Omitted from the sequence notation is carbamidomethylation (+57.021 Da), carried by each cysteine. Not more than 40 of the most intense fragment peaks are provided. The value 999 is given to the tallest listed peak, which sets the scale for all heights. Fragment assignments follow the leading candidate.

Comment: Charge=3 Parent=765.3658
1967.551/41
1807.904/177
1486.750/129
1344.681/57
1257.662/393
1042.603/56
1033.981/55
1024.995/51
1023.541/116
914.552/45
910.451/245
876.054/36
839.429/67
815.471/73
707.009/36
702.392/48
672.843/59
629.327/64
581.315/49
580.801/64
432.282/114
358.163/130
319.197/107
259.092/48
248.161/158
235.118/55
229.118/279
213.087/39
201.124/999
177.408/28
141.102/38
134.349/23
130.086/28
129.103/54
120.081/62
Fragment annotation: a(2) = 201.124, y(11) = 1257.662, b(2) = 229.118, y(8) = 910.451, y(17) = 1807.904, y(2) = 248.161, b(3) = 358.163, y(14) = 1486.750, y(9) = 1023.541, y(4) = 432.282, y(3) = 319.197, y(7) = 839.429, y(10)^2+ = 580.801, y(11)^2+ = 629.327, Imm-F = 120.081, y(12)^2+ = 672.843, y(12) = 1344.681, int. PH = 235.118, y(1)-18 = 129.103, int. EE = 259.092, y(1)-17 = 130.086
Hits: {"DIEESSFAASPHLAYEDIATK": "99%"}
Modified residues: none | Share of listed intensity explained: 85% | Bonds covered: 13 of 20 | Order taken from the database: D1-I2, S5-F7, Y15-D17, T20-K21

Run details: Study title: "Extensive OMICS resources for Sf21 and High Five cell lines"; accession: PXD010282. Species in the dataset: Spodoptera frugiperda and Trichoplusia ni. Conditions of this sample: strain: High Five; material: cells; extract: tryptic peptides, high pH reversed-phase prefractionated; method: MaxQuant Andromeda peak list, HCD FTMS. The protease here was trypsin. Peaks come from MaxQuant's processed lists, in which most multiply charged fragments are given as 1+.